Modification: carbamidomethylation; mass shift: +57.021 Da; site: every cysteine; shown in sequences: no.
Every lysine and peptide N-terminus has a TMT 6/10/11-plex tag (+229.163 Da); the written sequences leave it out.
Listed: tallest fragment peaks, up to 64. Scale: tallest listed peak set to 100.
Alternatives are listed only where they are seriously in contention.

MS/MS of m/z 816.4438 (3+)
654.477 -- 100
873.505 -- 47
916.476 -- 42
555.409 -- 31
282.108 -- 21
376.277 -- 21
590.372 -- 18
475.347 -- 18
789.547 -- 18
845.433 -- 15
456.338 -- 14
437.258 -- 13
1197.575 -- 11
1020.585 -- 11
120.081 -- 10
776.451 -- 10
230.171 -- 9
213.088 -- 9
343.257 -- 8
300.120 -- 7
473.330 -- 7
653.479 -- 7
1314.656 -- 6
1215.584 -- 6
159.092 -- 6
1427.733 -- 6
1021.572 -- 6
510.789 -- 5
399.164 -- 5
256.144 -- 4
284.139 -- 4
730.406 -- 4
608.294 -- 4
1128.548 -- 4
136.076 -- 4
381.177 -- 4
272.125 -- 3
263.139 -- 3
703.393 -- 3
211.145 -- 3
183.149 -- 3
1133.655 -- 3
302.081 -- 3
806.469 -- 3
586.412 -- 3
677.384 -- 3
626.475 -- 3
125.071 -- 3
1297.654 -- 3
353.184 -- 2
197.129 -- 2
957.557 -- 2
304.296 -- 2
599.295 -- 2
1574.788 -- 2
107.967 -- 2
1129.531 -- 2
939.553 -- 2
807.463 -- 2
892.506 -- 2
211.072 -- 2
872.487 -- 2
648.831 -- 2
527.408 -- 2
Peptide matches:
- WNSLDAPDSVLFPWDVK 99%
Elemental formula: C110[13C]8H173N23[15N]2O31
Calculated monoisotopic mass: 2446.2938 Da
Error: +6.4 ppm
Intensity explained: 54%
Cleavages seen: 12 of 16
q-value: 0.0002
From protein: Iron-responsive element-binding protein 2 (Ireb2, Q62751)
Protein positions: 698-714
Protein's organism: Rattus norvegicus
Neutral mass: 2446.310 Da
Fragment annotation:
- 120.081: immonium F
- 159.092: immonium W
- 213.088: internal PD
- 230.171: tag ion
- 256.144: internal PW-CO
- 282.108: internal PDS-H2O
- 284.139: internal PW
- 300.120: internal PDS
- 376.277: y1
- 399.164: internal PWD
- 437.258: y5++
- 475.347: y2
- 510.789: y6++
- 590.372: y3
- 730.406: b4
- 776.451: y4
- 845.433: b5
- 873.505: y5
- 916.476: b6
- 1020.585: y6
- 1128.548: b8
- 1133.655: y7
- 1197.575: b9-H2O
- 1215.584: b9
- 1314.656: b10
- 1427.733: b11
- 1574.788: b12

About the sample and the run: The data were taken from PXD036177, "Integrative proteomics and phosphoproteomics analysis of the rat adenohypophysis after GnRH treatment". Sampled organism(s): Rattus norvegicus. Sample conditions: material: adenohypophysis; multiplexed conditions: negative control and GnRH (gonadorelin) treated. The proteins underwent trypsin digestion. Which instrument and fragmentation? Q Exactive HF and HCD.